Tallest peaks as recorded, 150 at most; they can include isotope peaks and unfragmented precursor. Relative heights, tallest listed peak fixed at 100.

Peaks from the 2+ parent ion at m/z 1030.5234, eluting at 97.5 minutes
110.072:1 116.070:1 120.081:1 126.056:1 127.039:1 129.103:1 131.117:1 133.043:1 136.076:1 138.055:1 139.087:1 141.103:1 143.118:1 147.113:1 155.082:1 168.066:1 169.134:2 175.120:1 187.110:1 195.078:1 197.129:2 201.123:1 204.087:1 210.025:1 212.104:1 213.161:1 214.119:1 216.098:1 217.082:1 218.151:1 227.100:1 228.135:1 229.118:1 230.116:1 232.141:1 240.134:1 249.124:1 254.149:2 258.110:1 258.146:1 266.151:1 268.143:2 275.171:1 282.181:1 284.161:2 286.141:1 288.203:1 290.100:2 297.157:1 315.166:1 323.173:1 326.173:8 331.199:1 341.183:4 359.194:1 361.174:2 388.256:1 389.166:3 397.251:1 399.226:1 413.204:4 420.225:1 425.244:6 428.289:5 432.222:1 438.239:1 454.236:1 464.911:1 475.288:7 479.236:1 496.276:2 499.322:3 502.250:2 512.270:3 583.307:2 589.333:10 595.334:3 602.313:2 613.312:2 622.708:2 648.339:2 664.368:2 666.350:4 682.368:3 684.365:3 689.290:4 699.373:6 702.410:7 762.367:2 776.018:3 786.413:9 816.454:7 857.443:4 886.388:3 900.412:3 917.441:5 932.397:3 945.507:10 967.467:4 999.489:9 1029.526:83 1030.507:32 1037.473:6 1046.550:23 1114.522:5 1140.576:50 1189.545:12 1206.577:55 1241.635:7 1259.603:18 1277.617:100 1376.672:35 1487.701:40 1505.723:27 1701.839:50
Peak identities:
- y1, 147.113
- y2, 275.171
- y3, 388.256
- y4, 475.288
- y5, 589.333
- y6, 702.410
- y7, 816.454
- y8, 945.507
- y9, 1046.550
- y10, 1206.577
- y11, 1277.617
- y12, 1376.672
- y13, 1505.723
- y15, 1701.839
- b4, 359.194
- b7, 684.365
- y1-H2O, 129.103
- y2-NH3, 258.146
- y10-NH3, 1189.545
- y11-H2O, 1259.603
- y13-H2O, 1487.701
- b3-H2O, 254.149
- b4-H2O, 341.183
- b5-H2O, 438.239
- b7-H2O, 666.350
- a2, 143.118
- a4, 331.199
- int(PV-CO), 169.134
- int(PV), 197.129
- int(SL), 201.123
- int(NL), 228.135
- int(VE), 229.118
- int(SPV-H2O), 266.151
- int(SPV), 284.161
- int(TSP), 286.141
- int(LNS-H2O), 297.157
- int(LNS), 315.166
- int(PVE), 326.173
- int(VEVA), 399.226
- int(SPVE), 413.204
- int(PVEVA), 496.276
- Imm-C(cam), 133.043
Best candidate: VATSPVEVAC[Carbamidomethyl]TENLNSLQK 99%
Precursor error: +3.2 ppm
Matched intensity: 60%
Bonds covered: 14 of 18
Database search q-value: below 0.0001
Protein match: Gpi16 subunit, GPI transamidase component protein (BN1205_069890, B9Q3G3)
Protein positions: 246-264
Species: Toxoplasma gondii
Measured neutral mass: 2059.032 Da

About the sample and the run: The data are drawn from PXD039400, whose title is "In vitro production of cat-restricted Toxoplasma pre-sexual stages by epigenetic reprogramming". The study covers Homo sapiens and Toxoplasma gondii RH. The sample: strain: RH AP2XII-1 mAID / AP2XI-2 mAID; material: infected human foreskin fibroblast cells; genotype: AP2XII-1 and AP2XI-2 conditional double knockdown (auxin-inducible degron); treatment: indole-3-acetic acid (AP2 depletion); time: 48 h; medium: DMEM with 10% fetal bovine serum. Proteolytic enzyme: trypsin. Acquisition was done on Q Exactive HF.